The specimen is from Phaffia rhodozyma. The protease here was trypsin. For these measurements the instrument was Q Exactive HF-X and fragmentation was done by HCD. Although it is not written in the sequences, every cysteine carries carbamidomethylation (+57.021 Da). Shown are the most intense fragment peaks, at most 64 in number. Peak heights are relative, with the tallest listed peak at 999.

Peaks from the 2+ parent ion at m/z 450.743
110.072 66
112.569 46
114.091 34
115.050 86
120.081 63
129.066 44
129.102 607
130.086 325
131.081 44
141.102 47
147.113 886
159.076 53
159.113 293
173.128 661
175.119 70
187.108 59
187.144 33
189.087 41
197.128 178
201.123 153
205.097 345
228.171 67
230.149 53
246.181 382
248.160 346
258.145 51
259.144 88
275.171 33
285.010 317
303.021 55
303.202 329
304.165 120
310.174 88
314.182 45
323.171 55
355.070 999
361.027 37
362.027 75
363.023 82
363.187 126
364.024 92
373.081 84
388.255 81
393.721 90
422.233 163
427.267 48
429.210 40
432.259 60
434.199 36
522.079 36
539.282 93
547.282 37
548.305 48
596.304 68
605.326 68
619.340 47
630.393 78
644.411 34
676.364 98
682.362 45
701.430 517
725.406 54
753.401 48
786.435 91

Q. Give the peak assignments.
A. 129.102 is y1-H2O, 130.086 is y1-NH3, 147.113 is y1, 197.128 is a2, 230.149 is y2-H2O, 248.160 is y2, 363.187 is y3, 427.267 is internal IAK(gg), 429.210 is internal AK(gg)D, 605.326 is y4, 676.364 is y5

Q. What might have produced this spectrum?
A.
#1 (pyro)-QIAK(gg)DTK | firm, 99%

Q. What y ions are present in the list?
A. y1, y2, y3, y4 and y5.